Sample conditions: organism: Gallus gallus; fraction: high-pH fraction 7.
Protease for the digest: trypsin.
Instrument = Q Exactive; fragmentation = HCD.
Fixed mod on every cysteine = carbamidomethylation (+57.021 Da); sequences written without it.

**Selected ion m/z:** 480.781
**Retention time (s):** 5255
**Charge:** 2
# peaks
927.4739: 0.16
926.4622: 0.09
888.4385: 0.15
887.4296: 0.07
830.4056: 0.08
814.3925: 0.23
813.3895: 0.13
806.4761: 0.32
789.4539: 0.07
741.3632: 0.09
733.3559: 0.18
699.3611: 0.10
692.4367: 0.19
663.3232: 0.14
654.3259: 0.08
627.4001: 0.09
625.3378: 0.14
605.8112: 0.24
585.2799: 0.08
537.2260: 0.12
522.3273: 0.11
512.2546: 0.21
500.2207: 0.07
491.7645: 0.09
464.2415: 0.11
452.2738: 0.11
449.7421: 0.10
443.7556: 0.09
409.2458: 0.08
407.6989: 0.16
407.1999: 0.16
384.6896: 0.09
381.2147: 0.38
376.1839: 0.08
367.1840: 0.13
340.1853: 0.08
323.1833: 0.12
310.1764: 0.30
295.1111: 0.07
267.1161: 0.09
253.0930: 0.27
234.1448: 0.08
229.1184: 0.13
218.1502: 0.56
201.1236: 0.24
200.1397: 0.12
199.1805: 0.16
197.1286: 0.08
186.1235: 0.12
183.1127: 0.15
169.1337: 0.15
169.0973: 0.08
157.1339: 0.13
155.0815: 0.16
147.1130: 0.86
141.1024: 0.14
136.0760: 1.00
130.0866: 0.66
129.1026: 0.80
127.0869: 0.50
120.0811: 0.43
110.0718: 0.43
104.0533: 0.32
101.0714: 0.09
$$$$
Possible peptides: {"GPNGLLVYK": 0.99}
Chemical formula: C45H73N11O12 | Calculated monoisotopic mass: 959.5440 Da | Matched intensity: 40% | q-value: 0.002
Peak identities:
ion	m/z
a2	127.0869
y1-H2O	129.1026
y1-NH3	130.0866
imm Y	136.0760
y1	147.1130
b2	155.0815
y2	310.1764
y3	409.2458
y8-NH3(2+)	443.7556
y8(2+)	452.2738
y4	522.3273
y6	692.4367
y7-NH3	789.4539
y7	806.4761